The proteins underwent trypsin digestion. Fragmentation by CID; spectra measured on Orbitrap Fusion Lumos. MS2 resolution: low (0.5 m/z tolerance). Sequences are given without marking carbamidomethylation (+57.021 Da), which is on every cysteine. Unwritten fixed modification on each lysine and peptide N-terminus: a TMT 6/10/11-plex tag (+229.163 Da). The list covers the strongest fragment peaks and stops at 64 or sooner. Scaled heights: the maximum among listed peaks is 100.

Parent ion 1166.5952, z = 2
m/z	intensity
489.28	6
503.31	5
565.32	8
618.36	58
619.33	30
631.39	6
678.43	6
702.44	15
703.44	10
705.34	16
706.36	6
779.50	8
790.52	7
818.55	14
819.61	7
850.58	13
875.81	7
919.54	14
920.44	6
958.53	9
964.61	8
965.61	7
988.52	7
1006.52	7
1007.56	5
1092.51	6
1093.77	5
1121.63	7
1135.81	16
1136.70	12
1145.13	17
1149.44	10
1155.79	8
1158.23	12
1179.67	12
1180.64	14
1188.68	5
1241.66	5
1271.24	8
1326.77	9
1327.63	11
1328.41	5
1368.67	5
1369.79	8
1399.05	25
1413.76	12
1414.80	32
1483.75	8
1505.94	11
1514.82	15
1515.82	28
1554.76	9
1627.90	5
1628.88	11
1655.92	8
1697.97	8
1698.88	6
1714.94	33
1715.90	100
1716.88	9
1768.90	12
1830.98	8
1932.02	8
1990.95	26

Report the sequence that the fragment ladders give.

Precursor neutral mass is 2331.176 Da (m/z 1166.5952, charge state 2+).

Start at 19.018 (water plus a proton) and follow the y series from the C-terminus:
y? 565.32: +546.30 = a gap (residues unknown)
y? 678.43: +113.11 = L/I
y? 779.50: +101.07 = T
y? 850.58: +71.08 = A
y? 964.61: +114.03 = N
y? 1092.51: +127.90 = Q
y? 1179.67: +87.16 = S
y? 1326.77: +147.10 = F
y? 1413.76: +86.99 = S
y? 1514.82: +101.06 = T
y? 1627.90: +113.08 = L/I
y? 1714.94: +87.04 = S
Delta (MH+ - last y): 617.24 = a gap (residues unknown)

We read the b series from the N-terminus, starting from a proton (1.007):
b2 503.31: +502.30 = possibly C(+57.02) + L/I, or S + W, after taking off the terminal +229.16
b3 618.36: +115.05 = D
b4 705.34: +86.98 = S
b5 818.55: +113.21 = L/I
b6 919.54: +100.99 = T
b7 1006.52: +86.98 = S
b? 1368.67: +362.15 = a gap (residues unknown)

Result: [502.30]DSLTSFSQNATL[546.30], incomplete where a mass is shown. Read L as L or I.

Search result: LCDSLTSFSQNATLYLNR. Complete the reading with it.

[+229.1629]-LC[+57.0215] weighs 502.278, for the gap of 502.30.
YLNR weighs 546.291, for the gap of 546.30.
The whole peptide comes to 2331.173 Da, against 2331.176 measured.

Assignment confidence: 0.99
Fragment matches: 565.32 y4; 678.43 y5; 779.50 y6; 850.58 y7; 964.61 y8; 1092.51 y9; 1179.67 y10; 1326.77 y11; 1413.76 y12; 1514.82 y13; 1627.90 y14; 1714.94 y15; 503.31 b2; 618.36 b3; 705.34 b4; 818.55 b5; 919.54 b6; 1006.52 b7; 1368.67 b10; 1697.97 y15-NH3; 988.52 b7-H2O; 790.52 a5; 619.33 b3 isotope; 706.36 b4 isotope; 819.61 b5 isotope; 920.44 b6 isotope; 1007.56 b7 isotope; 1698.88 y15-NH3 isotope